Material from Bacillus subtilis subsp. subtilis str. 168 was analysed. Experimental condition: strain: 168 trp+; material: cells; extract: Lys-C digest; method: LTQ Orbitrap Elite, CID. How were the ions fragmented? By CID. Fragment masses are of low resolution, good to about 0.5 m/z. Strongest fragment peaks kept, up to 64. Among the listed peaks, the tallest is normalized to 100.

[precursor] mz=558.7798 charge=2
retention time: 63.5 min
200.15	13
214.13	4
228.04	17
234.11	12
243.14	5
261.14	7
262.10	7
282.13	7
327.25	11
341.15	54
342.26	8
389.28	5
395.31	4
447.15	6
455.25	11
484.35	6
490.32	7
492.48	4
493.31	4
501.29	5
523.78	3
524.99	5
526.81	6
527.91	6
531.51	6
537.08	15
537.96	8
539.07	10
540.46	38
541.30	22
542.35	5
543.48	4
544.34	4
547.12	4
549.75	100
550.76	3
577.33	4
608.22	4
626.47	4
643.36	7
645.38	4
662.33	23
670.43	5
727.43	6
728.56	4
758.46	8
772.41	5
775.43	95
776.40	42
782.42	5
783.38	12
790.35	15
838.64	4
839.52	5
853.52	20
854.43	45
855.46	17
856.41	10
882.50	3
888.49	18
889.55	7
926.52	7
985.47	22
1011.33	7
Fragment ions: 261.14 -> y2, 447.15 -> y4, 662.33 -> y6, 790.35 -> y7, 214.13 -> b2, 327.25 -> b3, 455.25 -> b4, 670.43 -> b6, 727.43 -> b7, 985.47 -> b9, 243.14 -> y2-H2O, 772.41 -> y7-H2O, 549.75 -> prec-H2O 2+
Top hit: NVIQTNGEEL (0.99)
Chemical formula: C46H77N13O19
Precursor error: -0.7 ppm
Explained intensity: 26%
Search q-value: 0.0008
Protein: Aryl-phospho-beta-D-glucosidase BglA (bglA, P42973)
Taxon: Bacillus subtilis
Observed mass: 1115.545 Da
Order not fixed by the main ion series: N1-V2, T5-N6